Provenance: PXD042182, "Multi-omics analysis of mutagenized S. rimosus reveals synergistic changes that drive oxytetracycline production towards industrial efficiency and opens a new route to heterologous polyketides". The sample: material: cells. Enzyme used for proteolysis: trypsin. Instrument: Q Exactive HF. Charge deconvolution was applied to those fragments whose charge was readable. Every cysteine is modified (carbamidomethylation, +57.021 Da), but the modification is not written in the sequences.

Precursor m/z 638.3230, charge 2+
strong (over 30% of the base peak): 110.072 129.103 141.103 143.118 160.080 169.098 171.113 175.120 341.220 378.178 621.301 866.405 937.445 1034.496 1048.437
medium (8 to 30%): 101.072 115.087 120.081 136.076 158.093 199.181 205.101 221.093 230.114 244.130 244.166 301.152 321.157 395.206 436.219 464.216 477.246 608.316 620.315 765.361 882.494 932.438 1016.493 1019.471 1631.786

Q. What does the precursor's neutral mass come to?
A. The neutral mass is 1274.631 Da, from (m/z − 1.00728) × 2.

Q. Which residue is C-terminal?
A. R (arginine).

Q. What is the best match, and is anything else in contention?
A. GLAPATTYYYR, 99%

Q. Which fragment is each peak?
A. 136.076 (imm(Y)); 141.103 (int. AP-CO); 143.118 (a2); 158.093 (y1-NH3); 169.098 (int. AP); 171.113 (b2); 175.120 (y1); 321.157 (y2-NH3); 765.361 (y5); 866.405 (y6); 937.445 (y7); 1016.493 (y8-H2O); 1034.496 (y8)

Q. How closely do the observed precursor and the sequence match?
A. By calculation the m/z is 638.3220, which means an error of +1.5 ppm.

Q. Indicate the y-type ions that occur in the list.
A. y1, y5, y6, y7 and y8.

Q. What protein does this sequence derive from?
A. Phospholipase D (pld2, A0ABY3Z8A2), residues 123 to 133.